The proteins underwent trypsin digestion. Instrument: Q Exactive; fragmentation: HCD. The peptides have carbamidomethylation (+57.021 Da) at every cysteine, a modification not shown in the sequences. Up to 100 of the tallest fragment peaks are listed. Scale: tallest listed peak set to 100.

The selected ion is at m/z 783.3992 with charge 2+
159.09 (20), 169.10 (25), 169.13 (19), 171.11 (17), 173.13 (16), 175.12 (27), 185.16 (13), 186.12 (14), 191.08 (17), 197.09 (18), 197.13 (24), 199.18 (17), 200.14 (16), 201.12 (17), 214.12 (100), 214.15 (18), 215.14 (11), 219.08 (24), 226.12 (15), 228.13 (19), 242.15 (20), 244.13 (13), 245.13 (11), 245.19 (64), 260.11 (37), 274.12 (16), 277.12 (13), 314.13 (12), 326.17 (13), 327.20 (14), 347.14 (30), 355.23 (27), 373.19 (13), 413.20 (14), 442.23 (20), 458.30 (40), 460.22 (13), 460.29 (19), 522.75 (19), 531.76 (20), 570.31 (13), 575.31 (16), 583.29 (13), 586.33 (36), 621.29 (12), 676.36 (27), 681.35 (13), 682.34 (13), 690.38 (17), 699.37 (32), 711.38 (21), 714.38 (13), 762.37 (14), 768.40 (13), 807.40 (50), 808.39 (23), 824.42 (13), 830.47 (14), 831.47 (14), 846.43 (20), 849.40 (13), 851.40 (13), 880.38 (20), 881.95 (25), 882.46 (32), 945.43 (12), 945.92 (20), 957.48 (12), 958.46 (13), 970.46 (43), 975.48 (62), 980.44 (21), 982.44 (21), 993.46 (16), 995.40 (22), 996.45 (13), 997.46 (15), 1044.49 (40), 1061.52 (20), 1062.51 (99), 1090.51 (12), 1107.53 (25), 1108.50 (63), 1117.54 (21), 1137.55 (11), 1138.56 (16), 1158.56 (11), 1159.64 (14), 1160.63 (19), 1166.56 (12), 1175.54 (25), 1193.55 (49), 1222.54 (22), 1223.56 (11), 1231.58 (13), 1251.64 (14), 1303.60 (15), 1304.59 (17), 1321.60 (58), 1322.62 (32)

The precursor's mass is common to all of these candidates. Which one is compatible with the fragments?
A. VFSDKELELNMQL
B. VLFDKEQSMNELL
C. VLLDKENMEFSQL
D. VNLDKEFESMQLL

Candidate D, VNLDKEFESMQLL. Totals of matched b and y ions: 0 for A, 2 for B, 0 for C and 11 for D.

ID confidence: high
Peaks accounted for:
186.12 → a2
197.09 → b2-NH3
214.12 → b2
245.19 → y2
327.20 → b3
347.14 → int SMQ
355.23 → y3-H2O
373.19 → int MQL
442.23 → b4
460.22 → int SMQL
522.75 → b9-H2O^2
531.76 → b9^2
681.35 → b6-H2O
682.34 → b6-NH3
699.37 → b6
846.43 → b7
975.48 → b8
1044.49 → b9-H2O
1062.51 → b9
1107.53 → y9-NH3
1175.54 → b10-H2O
1193.55 → b10
1303.60 → b11-H2O
1321.60 → b11